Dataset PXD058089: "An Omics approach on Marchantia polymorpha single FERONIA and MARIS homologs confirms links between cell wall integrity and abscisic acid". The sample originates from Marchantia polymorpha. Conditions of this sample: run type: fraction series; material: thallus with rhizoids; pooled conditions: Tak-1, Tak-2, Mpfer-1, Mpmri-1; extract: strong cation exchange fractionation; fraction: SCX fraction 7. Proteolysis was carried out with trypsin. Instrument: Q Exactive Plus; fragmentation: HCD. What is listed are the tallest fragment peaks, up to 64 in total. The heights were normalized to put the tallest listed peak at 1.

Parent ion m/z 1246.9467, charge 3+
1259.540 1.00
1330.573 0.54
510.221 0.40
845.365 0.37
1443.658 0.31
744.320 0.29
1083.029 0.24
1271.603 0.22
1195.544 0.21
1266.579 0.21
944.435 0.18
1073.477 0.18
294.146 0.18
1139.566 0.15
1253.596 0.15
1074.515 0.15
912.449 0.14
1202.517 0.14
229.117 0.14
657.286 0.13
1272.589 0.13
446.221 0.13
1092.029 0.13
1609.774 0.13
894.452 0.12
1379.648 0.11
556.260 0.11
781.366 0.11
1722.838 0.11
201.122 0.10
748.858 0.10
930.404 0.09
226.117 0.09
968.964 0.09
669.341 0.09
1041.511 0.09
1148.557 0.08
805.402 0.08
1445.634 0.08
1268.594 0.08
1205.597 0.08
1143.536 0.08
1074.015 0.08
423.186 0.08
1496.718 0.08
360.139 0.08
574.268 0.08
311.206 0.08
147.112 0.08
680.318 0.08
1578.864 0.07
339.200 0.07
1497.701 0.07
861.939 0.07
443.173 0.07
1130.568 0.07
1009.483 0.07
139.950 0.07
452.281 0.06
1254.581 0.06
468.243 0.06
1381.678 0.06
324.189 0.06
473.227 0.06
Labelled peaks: 147.112 y1, 201.122 a2, 226.117 int(QP), 229.117 b2, 294.146 y2, 324.189 b3-H2O, 339.200 int(PGAI), 360.139 int(TEE), 423.186 y3, 446.221 y4-CH4SO, 452.281 int(PGAIL), 468.243 b5-H2O, 510.221 y4, 657.286 y5, 680.318 y6-CH4SO, 744.320 y6, 748.858 b15^2, 781.366 y7-CH4SO, 805.402 b16^2, 845.365 y7, 861.939 b17^2, 944.435 y8, 1009.483 y9-CH4SO, 1041.511 b20^2, 1073.477 y9, 1083.029 b21-H2O^2, 1092.029 b21^2, 1139.566 b22-H2O^2, 1143.536 b11, 1148.557 y21-H2O^2, 1195.544 y11-CH4SO, 1202.517 y10, 1253.596 b12-H2O, 1254.581 b12-NH3, 1259.540 y11, 1266.579 y12-CH4SO, 1271.603 b12, 1330.573 y12, 1443.658 y13, 1496.718 b15, 1722.838 y16-CH4SO
Hits:
- EVLGSGDLDEKQPGAILTEETLLAGEEVTSFSEM[+15.9949]K	high, 99%
Monoisotopic mass: 3737.8081 Da; From protein: Uncharacterized protein (AXG93_2381s1380, A0A176VQ56); Residues: 3860-3894; Taxon: Marchantia polymorpha; Neutral mass: 3737.818 Da; Order not shown by the fragments: E1-V2, L3-K11, P13-A15, T18-E20